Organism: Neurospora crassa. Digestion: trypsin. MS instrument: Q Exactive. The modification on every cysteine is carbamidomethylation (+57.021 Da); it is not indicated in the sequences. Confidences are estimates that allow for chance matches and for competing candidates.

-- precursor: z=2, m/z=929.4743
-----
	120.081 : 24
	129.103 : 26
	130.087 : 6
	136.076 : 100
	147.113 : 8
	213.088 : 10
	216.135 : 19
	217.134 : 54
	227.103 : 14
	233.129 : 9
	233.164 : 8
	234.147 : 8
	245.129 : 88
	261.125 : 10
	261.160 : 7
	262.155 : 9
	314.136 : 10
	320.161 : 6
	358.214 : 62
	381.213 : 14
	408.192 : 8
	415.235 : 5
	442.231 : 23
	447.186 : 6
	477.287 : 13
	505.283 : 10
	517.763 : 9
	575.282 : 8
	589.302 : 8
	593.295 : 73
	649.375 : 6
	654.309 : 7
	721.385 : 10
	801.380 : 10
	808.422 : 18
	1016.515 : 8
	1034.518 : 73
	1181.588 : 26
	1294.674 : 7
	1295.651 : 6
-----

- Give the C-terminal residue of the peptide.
  Lysine (K)

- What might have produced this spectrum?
  GVYPFLFPESKPDFSK
Est. probability: 0.99

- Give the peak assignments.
  immonium F 120.081
a2 129.103
y1-NH3 130.087
immonium Y 136.076
y1 147.113
internal PD 213.088
y2-H2O 216.135
internal PF-CO 217.134
internal PE 227.103
internal YP-CO 233.129
internal FL-CO 233.164
y2 234.147
internal PF 245.129
internal YP 261.125
internal FL 261.160
internal PES 314.136
b3 320.161
internal PFL 358.214
y3 381.213
internal YPF 408.192
internal PESK 442.231
internal PDFS 447.186
internal PFLF 505.283
y9 2+ 517.763
y5-H2O 575.282
y5 593.295
internal PESKPD 654.309
y6 721.385
y7 808.422
y9-H2O 1016.515
y9 1034.518
y10 1181.588
y11 1294.674

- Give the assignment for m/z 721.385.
  You are looking at y6 at m/z 721.385, which corresponds to the last 6 residues (KPDFSK), charge 1+.

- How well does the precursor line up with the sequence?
  The expected m/z is 929.4747, making the error -0.5 ppm.

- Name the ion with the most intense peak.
  m/z 136.076 is identified as immonium Y, representing the immonium ion of tyrosine.

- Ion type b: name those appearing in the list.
  b3.